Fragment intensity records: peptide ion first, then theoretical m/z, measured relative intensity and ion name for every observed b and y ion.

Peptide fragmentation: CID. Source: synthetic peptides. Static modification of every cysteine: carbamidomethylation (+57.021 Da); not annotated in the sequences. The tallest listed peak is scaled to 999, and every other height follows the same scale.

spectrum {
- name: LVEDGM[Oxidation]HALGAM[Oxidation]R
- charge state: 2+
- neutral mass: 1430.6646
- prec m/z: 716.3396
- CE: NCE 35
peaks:
mass=386.200;height=571 [y7^2]
mass=450.213;height=856 [y4]
mass=457.229;height=285 [b4]
mass=488.229;height=571 [y9^2]
mass=514.251;height=428 [b5]
mass=545.742;height=714 [y10^2]
mass=563.297;height=856 [y5]
mass=610.263;height=999 [y11^2]
mass=634.334;height=714 [y6]
mass=659.798;height=285 [y12^2]
mass=771.393;height=714 [y7]
mass=798.345;height=428 [b7]
mass=869.382;height=714 [b8]
mass=918.428;height=285 [y8]
mass=975.450;height=714 [y9]
mass=982.466;height=856 [b9]
mass=1090.477;height=143 [y10]
mass=1110.525;height=143 [b11]
mass=1219.519;height=285 [y11]
}

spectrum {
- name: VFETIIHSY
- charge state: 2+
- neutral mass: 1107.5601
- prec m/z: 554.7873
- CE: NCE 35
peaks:
mass=182.081;height=30 [y1]
mass=247.144;height=410 [b2]
mass=269.113;height=130 [y2]
mass=376.187;height=140 [b3]
mass=406.172;height=240 [y3]
mass=431.719;height=10 [y7^2]
mass=464.250;height=30 [b8^2]
mass=477.234;height=110 [b4]
mass=505.253;height=80 [y8^2]
mass=519.256;height=739 [y4]
mass=590.318;height=320 [b5]
mass=632.340;height=170 [y5]
mass=703.403;height=80 [b6]
mass=733.388;height=430 [y6]
mass=840.461;height=160 [b7]
mass=862.430;height=999 [y7]
mass=927.493;height=50 [b8]
mass=1009.499;height=70 [y8]
}

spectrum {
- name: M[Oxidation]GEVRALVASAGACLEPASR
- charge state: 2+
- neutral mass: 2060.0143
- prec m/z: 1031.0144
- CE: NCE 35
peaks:
mass=430.241;height=222 [y4]
mass=864.924;height=999 [b17^2]
mass=957.497;height=111 [y19^2]
mass=1288.631;height=111 [y13]
mass=1631.788;height=333 [b16]
}

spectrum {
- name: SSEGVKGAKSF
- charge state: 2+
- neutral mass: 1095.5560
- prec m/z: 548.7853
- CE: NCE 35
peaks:
mass=166.086;height=40 [y1]
mass=175.071;height=30 [b2]
mass=253.118;height=330 [y2]
mass=304.114;height=10 [b3]
mass=319.187;height=30 [y6^2]
mass=361.135;height=80 [b4]
mass=381.213;height=80 [y3]
mass=397.232;height=110 [y8^2]
mass=422.730;height=90 [b9^2]
mass=452.250;height=200 [y4]
mass=460.204;height=110 [b5]
mass=461.753;height=290 [y9^2]
mass=466.246;height=999 [b10^2]
mass=505.269;height=110 [y10^2]
mass=509.272;height=250 [y5]
mass=588.299;height=30 [b6]
mass=637.367;height=260 [y6]
mass=645.320;height=20 [b7]
mass=716.357;height=190 [b8]
mass=736.435;height=80 [y7]
mass=793.457;height=290 [y8]
mass=844.452;height=839 [b9]
mass=922.499;height=60 [y9]
mass=931.484;height=10 [b10]
}

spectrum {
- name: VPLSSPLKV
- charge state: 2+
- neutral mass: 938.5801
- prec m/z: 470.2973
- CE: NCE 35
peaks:
mass=197.128;height=50 [b2]
mass=246.181;height=30 [y2]
mass=310.213;height=30 [b3]
mass=372.237;height=10 [y7^2]
mass=397.245;height=20 [b4]
mass=411.758;height=70 [b8^2]
mass=420.763;height=999 [y8^2]
mass=456.318;height=40 [y4]
mass=484.277;height=20 [b5]
mass=543.350;height=50 [y5]
mass=630.382;height=160 [y6]
mass=694.413;height=140 [b7]
mass=743.466;height=170 [y7]
mass=822.508;height=30 [b8]
mass=840.519;height=70 [y8]
}

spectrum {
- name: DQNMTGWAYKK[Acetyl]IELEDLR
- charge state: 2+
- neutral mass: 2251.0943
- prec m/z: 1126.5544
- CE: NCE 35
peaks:
mass=358.136;height=50 [b3]
mass=403.230;height=90 [y3]
mass=489.176;height=40 [b4]
mass=532.273;height=90 [y4]
mass=593.346;height=50 [y9^2]
mass=598.264;height=40 [b10^2]
mass=645.357;height=100 [y5]
mass=647.245;height=40 [b6]
mass=683.316;height=30 [b11^2]
mass=710.396;height=20 [y11^2]
mass=774.399;height=350 [y6]
mass=803.435;height=90 [y12^2]
mass=831.946;height=70 [y13^2]
mass=833.325;height=90 [b7]
mass=882.470;height=270 [y14^2]
mass=887.483;height=629 [y7]
mass=904.362;height=160 [b8]
mass=925.443;height=80 [b15^2]
mass=947.990;height=160 [y15^2]
mass=982.957;height=20 [b16^2]
mass=1005.012;height=100 [y16^2]
mass=1039.499;height=60 [b17^2]
mass=1057.589;height=599 [y8]
mass=1067.425;height=210 [b9]
mass=1069.041;height=949 [y17^2]
mass=1185.684;height=410 [y9]
mass=1195.520;height=40 [b10]
mass=1348.747;height=639 [y10]
mass=1365.626;height=200 [b11]
mass=1419.784;height=709 [y11]
mass=1478.710;height=130 [b12]
mass=1605.864;height=170 [y12]
mass=1607.752;height=140 [b13]
mass=1662.885;height=300 [y13]
mass=1720.836;height=60 [b14]
mass=1763.933;height=120 [y14]
mass=1849.879;height=130 [b15]
mass=1964.906;height=999 [b16]
}

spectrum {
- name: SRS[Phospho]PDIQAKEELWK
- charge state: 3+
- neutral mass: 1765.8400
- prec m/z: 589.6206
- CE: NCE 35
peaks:
mass=244.140;height=40 [b2]
mass=288.163;height=20 [y4^2]
mass=312.113;height=20 [b5^2]
mass=333.192;height=60 [y2]
mass=352.684;height=10 [y5^2]
mass=368.655;height=20 [b6^2]
mass=411.139;height=100 [b3]
mass=416.732;height=20 [y6^2]
mass=432.684;height=20 [b7^2]
mass=446.276;height=80 [y3]
mass=452.250;height=50 [y7^2]
mass=468.203;height=20 [b8^2]
mass=508.192;height=40 [b4]
mass=516.280;height=50 [y8^2]
mass=532.250;height=50 [b9^2]
mass=572.822;height=999 [y9^2]
mass=575.319;height=90 [y4]
mass=596.772;height=20 [b10^2]
mass=623.219;height=400 [b5]
mass=630.335;height=10 [y10^2]
mass=661.293;height=50 [b11^2]
mass=678.862;height=440 [y11^2]
mass=704.361;height=180 [y5]
mass=717.835;height=60 [b12^2]
mass=736.303;height=100 [b6]
mass=762.361;height=90 [y12^2]
mass=810.875;height=50 [b13^2]
mass=832.456;height=70 [y6]
mass=864.361;height=90 [b7]
mass=903.493;height=150 [y7]
mass=935.398;height=80 [b8]
mass=1031.552;height=20 [y8]
}

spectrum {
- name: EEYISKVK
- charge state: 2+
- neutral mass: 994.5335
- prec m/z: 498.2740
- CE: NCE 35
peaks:
mass=369.231;height=250 [y6^2]
mass=433.753;height=500 [y7^2]
mass=461.308;height=999 [y4]
mass=574.392;height=500 [y5]
mass=737.456;height=999 [y6]
mass=849.435;height=250 [b7]
}

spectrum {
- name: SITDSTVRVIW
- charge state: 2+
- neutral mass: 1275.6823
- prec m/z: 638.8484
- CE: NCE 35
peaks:
mass=201.123;height=20 [b2]
mass=205.097;height=190 [y1]
mass=302.171;height=20 [b3]
mass=318.181;height=130 [y2]
mass=417.198;height=60 [b4]
mass=430.727;height=60 [b8^2]
mass=480.261;height=290 [b9^2]
mass=504.230;height=20 [b5]
mass=536.803;height=380 [b10^2]
mass=538.790;height=110 [y9^2]
mass=573.351;height=130 [y4]
mass=605.278;height=30 [b6]
mass=672.419;height=70 [y5]
mass=704.346;height=20 [b7]
mass=773.467;height=40 [y6]
mass=860.499;height=170 [y7]
mass=959.516;height=420 [b9]
mass=975.526;height=30 [y8]
mass=1072.600;height=999 [b10]
mass=1076.573;height=100 [y9]
}

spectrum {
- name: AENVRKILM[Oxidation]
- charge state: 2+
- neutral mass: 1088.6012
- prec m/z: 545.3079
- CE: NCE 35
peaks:
mass=166.053;height=214 [y1]
mass=201.087;height=107 [b2]
mass=260.662;height=71 [y4^2]
mass=279.137;height=357 [y2]
mass=315.130;height=71 [b3]
mass=392.221;height=214 [y3]
mass=406.243;height=250 [b7^2]
mass=414.198;height=71 [b4]
mass=445.268;height=999 [y7^2]
mass=462.785;height=571 [b8^2]
mass=509.789;height=143 [y8^2]
mass=520.316;height=107 [y4]
mass=570.299;height=107 [b5]
mass=676.417;height=143 [y5]
mass=698.394;height=250 [b6]
mass=775.486;height=71 [y6]
mass=811.478;height=642 [b7]
mass=889.529;height=143 [y7]
mass=924.562;height=571 [b8]
}

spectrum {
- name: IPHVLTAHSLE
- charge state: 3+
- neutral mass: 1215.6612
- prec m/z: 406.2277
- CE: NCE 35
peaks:
mass=148.060;height=130 [y1]
mass=211.144;height=20 [b2]
mass=224.139;height=10 [b4^2]
mass=261.145;height=20 [y2]
mass=280.681;height=100 [b5^2]
mass=329.164;height=100 [y6^2]
mass=331.205;height=30 [b6^2]
mass=348.177;height=190 [y3]
mass=366.724;height=20 [b7^2]
mass=385.706;height=80 [y7^2]
mass=435.253;height=80 [b8^2]
mass=447.271;height=150 [b4]
mass=478.769;height=280 [b9^2]
mass=485.235;height=30 [y4]
mass=503.769;height=60 [y9^2]
mass=535.311;height=240 [b10^2]
mass=552.296;height=999 [y10^2]
mass=556.273;height=50 [y5]
mass=560.355;height=30 [b5]
mass=657.320;height=190 [y6]
mass=770.404;height=20 [y7]
mass=869.473;height=10 [y8]
}

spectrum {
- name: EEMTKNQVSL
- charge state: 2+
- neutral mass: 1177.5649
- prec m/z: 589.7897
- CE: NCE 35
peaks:
mass=219.134;height=714 [y2]
mass=259.092;height=82 [b2]
mass=318.202;height=143 [y3]
mass=390.133;height=41 [b3]
mass=395.227;height=61 [y7^2]
mass=431.192;height=82 [b7^2]
mass=446.261;height=41 [y4]
mass=460.747;height=224 [y8^2]
mass=480.726;height=184 [b8^2]
mass=491.181;height=122 [b4]
mass=524.242;height=999 [b9^2]
mass=525.268;height=102 [y9^2]
mass=560.304;height=143 [y5]
mass=619.276;height=82 [b5]
mass=688.399;height=285 [y6]
mass=789.446;height=265 [y7]
mass=861.377;height=61 [b7]
mass=920.487;height=224 [y8]
mass=960.445;height=489 [b8]
mass=1047.478;height=41 [b9]
}

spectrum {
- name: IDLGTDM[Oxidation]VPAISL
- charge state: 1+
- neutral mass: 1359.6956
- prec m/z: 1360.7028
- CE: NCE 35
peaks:
mass=500.308;height=120 [y5]
mass=599.376;height=40 [y6]
mass=615.298;height=70 [b6]
mass=746.412;height=40 [y7]
mass=762.334;height=40 [b7]
mass=861.439;height=719 [y8]
mass=962.486;height=20 [y9]
mass=1019.508;height=40 [y10]
mass=1029.492;height=190 [b10]
mass=1132.592;height=100 [y11]
mass=1142.576;height=999 [b11]
mass=1229.608;height=210 [b12]
mass=1247.619;height=20 [y12]
}